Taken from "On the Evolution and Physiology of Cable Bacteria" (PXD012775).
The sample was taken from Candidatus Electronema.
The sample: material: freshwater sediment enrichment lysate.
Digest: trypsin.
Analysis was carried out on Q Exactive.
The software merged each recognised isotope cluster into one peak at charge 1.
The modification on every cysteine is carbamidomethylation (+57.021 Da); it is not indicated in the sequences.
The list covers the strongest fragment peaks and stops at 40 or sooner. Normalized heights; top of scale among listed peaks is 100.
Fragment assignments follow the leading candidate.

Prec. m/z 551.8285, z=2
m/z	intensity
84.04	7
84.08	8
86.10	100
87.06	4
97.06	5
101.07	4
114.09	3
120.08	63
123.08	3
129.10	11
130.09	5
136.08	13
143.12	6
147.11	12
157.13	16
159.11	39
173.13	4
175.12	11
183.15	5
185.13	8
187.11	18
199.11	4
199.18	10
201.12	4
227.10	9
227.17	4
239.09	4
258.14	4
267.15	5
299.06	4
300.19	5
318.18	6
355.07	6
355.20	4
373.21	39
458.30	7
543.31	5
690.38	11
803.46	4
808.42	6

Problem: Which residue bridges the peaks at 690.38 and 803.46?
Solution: With a residue mass of 113.08, leucine or isoleucine (L/I) matches the gap of 113.08.

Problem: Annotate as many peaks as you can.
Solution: {"y1 +K": 147.11, "y3 +PE": 373.21, "y5 +GL": 543.31, "y6 +F": 690.38, "y7 +L": 803.46, "b2 +SV": 187.11, "b3 +I": 300.19, "y1-H2O": 129.10, "y1-NH3": 130.09, "y2-H2O": 258.14, "y3-H2O": 355.20, "a2": 159.11, "internal PE-CO": 199.11, "internal IL-CO": 199.18, "internal PE": 227.10, "internal IL": 227.17, "internal LFG": 318.18, "imm(E-H2O)": 84.04, "imm(K-NH3)": 84.08, "imm(L/I)": 86.10, "imm(F)": 120.08}

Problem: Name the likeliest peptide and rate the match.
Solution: SVILFGLPEK
Match confidence: secure

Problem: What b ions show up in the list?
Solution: b2 and b3.

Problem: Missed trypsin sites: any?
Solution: None were missed.